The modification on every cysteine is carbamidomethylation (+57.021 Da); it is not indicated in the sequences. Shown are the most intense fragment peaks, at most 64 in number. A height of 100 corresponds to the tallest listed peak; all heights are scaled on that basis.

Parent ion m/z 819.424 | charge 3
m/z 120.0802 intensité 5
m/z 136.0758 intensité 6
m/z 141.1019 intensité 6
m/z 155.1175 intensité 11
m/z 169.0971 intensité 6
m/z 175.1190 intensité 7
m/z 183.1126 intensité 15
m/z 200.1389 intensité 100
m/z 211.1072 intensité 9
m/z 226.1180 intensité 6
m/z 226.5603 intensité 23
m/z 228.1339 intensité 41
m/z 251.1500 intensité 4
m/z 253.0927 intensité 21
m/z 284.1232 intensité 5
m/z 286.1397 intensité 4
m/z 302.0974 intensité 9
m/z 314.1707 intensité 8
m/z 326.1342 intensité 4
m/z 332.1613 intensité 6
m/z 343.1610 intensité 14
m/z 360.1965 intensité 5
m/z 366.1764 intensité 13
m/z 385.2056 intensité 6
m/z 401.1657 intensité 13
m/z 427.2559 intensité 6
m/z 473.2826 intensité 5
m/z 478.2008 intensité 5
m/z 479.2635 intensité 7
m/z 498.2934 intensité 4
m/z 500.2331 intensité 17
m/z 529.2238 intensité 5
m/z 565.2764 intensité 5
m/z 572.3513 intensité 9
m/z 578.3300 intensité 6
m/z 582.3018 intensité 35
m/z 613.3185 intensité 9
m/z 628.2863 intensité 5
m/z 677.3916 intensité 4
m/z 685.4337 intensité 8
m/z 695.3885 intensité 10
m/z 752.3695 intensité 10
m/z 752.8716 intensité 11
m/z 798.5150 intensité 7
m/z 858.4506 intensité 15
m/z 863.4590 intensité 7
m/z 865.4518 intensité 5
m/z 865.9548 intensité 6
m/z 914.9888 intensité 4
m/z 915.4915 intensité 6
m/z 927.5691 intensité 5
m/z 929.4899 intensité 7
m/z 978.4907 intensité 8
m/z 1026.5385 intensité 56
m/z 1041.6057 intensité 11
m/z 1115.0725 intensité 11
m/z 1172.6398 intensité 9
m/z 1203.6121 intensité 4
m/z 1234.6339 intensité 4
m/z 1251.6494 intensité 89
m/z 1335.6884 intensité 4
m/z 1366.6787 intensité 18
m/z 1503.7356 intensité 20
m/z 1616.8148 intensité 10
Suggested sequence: NLDADVVIIHDPQPAYIPYFR
Estimated confidence: high
PTMs: none
Formula: C115H170N28O32
Backbone bonds with an ion: 15 of 20
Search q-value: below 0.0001
Protein: Glycosyltransferase (Ferpe_0502, H9UAU7)
Protein positions: 115-135
Species: Fervidobacterium pennivorans
Observed mass: 2455.250 Da
Termini: one end was not made by the enzyme
Stretches of unproven order: N1-L2, A4-D5, P12-Q13, P18-F20
Peak labels:
200.1389,a2
1251.6494,y10
1026.5385,y8
228.1339,b2
582.3018,y4
253.0927,int. HD
1503.7356,y12
1366.6787,y11
858.4506,y6
343.1610,b3
401.1657,int. DADV
366.1764,int. IHD
752.8716,y12^2+i
1115.0725,y19^2
1616.8148,y13
752.3695,y12^2
695.3885,y5
302.0974,int. DAD
211.1072,b2-NH3
314.1707,int. DVV
175.1190,y1
479.2635,int. IIHD
929.4899,y7
865.9548,y14^2+i
915.4915,y15^2+i
385.2056,int. ADVV
136.0758,imm. Y
226.1180,int. PQ
141.1019,int. PA-CO
332.1613,int. PAY
427.2559,int. DVVI
169.0971,int. PA
478.2008,int. HDPQ
865.4518,y14^2
628.2863,b6
529.2238,b5
120.0802,imm. F
565.2764,y4-NH3
914.9888,y15^2
1234.6339,y10-NH3
286.1397,int. ADV
251.1500,int. IH
326.1342,b3-NH3

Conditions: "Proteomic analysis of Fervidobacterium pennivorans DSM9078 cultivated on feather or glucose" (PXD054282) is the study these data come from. Taxon: Fervidobacterium pennivorans DSM 9078. The sample: strain: DSM 9078; genome: CP003260. Proteolysis was carried out with trypsin. MS/MS acquired on Orbitrap Exploris 480.